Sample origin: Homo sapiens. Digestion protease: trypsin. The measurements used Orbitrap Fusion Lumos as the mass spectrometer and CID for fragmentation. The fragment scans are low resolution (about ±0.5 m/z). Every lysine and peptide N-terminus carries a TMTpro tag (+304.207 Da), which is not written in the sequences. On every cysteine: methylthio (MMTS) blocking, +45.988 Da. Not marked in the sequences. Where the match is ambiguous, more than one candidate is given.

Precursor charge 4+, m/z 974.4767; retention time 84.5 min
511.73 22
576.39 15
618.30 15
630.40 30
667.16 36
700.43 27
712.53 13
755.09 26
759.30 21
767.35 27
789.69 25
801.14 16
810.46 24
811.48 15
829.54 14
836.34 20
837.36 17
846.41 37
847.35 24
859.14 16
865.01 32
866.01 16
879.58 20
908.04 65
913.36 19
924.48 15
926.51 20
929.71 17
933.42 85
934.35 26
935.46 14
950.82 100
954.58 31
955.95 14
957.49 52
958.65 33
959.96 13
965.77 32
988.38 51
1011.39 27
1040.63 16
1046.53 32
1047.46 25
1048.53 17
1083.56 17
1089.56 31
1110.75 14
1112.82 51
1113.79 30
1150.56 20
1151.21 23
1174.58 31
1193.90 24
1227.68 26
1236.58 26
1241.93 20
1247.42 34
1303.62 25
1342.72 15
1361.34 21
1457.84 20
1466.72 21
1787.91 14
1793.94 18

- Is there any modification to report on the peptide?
  The answer is yes: oxidation on M12.

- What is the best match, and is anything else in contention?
  AKVDEFPLCGHM[Oxidation]VSDEYEQLSSEALEAAR
Posterior probability: 0.99

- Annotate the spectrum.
  630.40 y6, 759.30 y7 +E, 846.41 y8 +S, 933.42 y9 +S, 1046.53 y10 +L, 1174.58 y11 +Q, 1303.62 y12 +E, 1466.72 y13 +Y, 511.73 b4^2, 576.39 b5^2 +E, 755.09 b8^2 +FPL, 829.54 b9^2 +C, 926.51 b11^2 +GH, 810.46 b16^3, 865.01 b17^3 +Y, 1361.34 b18^2 +E, 908.04 b18^3, 950.82 b19^3 +Q, 988.38 b20^3 +L, 1089.56 b23^3 +SSE, 1112.82 b24^3 +A, 879.58 a3, 1150.56 b15^2 or b25^3, 1193.90 y21^2 or b26^3, 847.35 y8 isotope, 934.35 y9 isotope, 1047.46 y10 isotope